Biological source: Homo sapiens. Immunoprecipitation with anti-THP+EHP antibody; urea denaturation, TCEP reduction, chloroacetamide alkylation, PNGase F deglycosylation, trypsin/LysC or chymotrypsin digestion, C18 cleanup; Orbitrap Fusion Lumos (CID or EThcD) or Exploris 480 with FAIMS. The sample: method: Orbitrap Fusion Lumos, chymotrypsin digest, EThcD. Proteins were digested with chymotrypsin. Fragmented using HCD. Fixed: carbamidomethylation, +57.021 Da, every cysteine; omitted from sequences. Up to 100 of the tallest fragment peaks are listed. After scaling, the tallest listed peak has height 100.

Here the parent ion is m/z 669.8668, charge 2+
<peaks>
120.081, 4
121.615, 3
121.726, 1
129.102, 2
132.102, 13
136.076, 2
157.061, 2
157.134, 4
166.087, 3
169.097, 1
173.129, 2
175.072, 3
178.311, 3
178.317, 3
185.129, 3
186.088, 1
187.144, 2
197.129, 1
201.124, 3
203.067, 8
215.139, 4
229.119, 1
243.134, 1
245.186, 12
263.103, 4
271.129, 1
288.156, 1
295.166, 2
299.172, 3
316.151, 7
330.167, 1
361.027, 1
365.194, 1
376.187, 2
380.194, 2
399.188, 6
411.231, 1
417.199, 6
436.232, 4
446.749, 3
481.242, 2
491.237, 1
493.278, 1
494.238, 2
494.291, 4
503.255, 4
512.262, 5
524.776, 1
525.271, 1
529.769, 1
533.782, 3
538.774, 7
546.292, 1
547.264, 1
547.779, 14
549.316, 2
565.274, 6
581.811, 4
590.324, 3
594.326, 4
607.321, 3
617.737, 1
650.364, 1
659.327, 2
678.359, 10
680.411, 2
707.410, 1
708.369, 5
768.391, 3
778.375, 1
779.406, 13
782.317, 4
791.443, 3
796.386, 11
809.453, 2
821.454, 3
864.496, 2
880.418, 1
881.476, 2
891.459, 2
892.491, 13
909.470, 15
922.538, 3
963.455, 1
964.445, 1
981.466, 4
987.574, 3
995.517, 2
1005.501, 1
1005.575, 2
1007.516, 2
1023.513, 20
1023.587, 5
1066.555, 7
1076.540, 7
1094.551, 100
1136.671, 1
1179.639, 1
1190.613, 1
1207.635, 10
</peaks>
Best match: SN[+0.9840]LTLEHINAIL 0.98
Formula: C59H99N15O20; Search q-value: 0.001; Protein: Phosphatidylcholine-sterol acyltransferase (LCAT, P04180); Position in protein: 407-418; Residues the ladder does not order: S1-N2
Identified fragments:
y1	132.102
internal AI-CO	157.134
a2	175.072
internal AI	185.129
internal NA	186.088
internal LT-CO	187.144
internal LT-H2O	197.129
internal N[+0.9840]L-CO	201.124
b2	203.067
internal LT	215.139
internal N[+0.9840]L	229.119
internal LE	243.134
y2	245.186
a3	288.156
internal INA	299.172
b3	316.151
internal N[+0.9840]LT	330.167
internal HIN	365.194
internal LEH	380.194
b4-H2O	399.188
b4	417.199
internal HINA	436.232
internal TLEH	481.242
internal LEHI	493.278
internal EHIN	494.238
b9-H2O++	503.255
b9++	512.262
b10-H2O++	538.774
b10++	547.779
b6	659.327
y6	680.411
a7	768.391
b7-H2O	778.375
y7-H2O	791.443
b7	796.386
y7	809.453
a8	881.476
b8-H2O	891.459
b8	909.470
y8	922.538
a9	995.517
b9-H2O	1005.501
y9-H2O	1005.575
b9	1023.513
y9	1023.587
a10	1066.555
b10-H2O	1076.540
b10	1094.551
y10	1136.671
a11	1179.639
b11-NH3	1190.613
b11	1207.635